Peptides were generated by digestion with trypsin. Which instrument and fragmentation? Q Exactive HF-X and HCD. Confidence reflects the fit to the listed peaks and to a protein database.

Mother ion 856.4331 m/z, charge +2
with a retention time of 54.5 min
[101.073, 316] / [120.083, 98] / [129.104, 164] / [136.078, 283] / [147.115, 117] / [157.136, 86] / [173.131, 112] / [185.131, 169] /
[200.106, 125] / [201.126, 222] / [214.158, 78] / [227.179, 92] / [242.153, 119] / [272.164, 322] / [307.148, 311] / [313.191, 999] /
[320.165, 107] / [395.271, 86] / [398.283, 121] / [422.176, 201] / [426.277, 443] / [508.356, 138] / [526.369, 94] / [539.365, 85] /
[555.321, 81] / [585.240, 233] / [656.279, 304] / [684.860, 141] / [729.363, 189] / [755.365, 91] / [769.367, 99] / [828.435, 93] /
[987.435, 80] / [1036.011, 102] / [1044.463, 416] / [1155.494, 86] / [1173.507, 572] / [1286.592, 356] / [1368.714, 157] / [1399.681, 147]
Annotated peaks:
  147.12 y(1)
  307.15 y(2)
  422.18 y(3)
  585.24 y(4)
  656.28 y(5)
  769.37 y(6)
  987.44 y(8)
  1044.46 y(9)
  1173.51 y(10)
  1286.59 y(11)
  1399.68 y(12)
  185.13 b(2)
  313.19 b(3)
  426.28 b(4)
  539.37 b(5)
  129.10 y(1)-H2O
  1155.49 y(10)-H2O
  755.37 y(13)-H2O²⁺
  157.14 a(2)
  398.28 a(4)
  173.13 internal-SI-CO
  200.11 internal-AQ
  201.13 internal-SI
  214.16 internal-QL-CO
  227.18 internal-LI
  242.15 internal-QL
  272.16 internal-SIA
  101.07 Q immonium
  136.08 Y immonium
Putative peptide: IAQLIEGMSIAYDC[+57.0215]K
Certainty: 99%
Molecular formula: C74H122N18O24S2 | Theoretical neutral mass: 1710.8321 Da | Error: +11.4 ppm | Matched intensity: 84% | Residues the ladder does not order: I1-A2, M8-S9